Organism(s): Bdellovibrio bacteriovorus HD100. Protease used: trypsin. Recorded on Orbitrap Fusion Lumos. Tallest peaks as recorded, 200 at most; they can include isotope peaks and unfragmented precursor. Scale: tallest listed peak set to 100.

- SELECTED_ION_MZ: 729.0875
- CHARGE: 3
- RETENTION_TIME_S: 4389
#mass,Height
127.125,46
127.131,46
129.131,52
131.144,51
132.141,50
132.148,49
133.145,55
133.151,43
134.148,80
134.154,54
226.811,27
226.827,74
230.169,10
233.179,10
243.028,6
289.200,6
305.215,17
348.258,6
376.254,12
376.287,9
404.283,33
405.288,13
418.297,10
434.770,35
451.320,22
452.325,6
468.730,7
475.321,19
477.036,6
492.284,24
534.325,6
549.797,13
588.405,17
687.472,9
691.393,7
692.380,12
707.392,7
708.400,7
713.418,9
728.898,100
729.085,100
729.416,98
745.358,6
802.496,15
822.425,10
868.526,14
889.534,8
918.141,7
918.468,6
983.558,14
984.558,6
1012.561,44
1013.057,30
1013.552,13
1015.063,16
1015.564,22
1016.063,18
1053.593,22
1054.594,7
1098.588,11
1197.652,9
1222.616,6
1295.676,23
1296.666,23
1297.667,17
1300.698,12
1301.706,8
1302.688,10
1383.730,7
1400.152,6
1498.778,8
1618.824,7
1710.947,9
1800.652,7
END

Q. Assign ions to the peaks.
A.
ion	m/z
y(4)	868.526
y(4)(2+)	434.770
y(5)	983.558
y(5)(2+)	492.284
y(6)	1098.588
y(6)(2+)	549.797
y(7)	1197.652
y(9)(2+)	692.380
y(10)	1498.778
y(12)	1710.947
b(1)	376.254
b(2)	475.321
b(3)	588.405
b(4)	687.472
b(5)	802.496
b(6)	889.534
a(1)	348.258
precursor(3+)	729.085
tag ion	305.215
reporter	127.125
reporter	127.131
reporter	129.131
reporter	131.144
reporter	132.141
reporter	132.148
reporter	133.145
reporter	133.151
reporter	134.148
reporter	134.154
precursor(3+) iso1	729.416
y(5) iso1	984.558

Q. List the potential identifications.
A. (tmtpro)-AVLVDSVVDDK(tmtpro)FNR
Match probability: 99%

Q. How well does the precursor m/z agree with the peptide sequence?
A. Calculated m/z 729.0873 implies an error of +0.3 ppm.

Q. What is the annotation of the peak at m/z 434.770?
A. The peak at m/z 434.770 belongs to y(4)(2+), i.e. the last 4 residues (KFNR), charge 2+.

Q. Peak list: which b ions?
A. b1, b2, b3, b4, b5 and b6.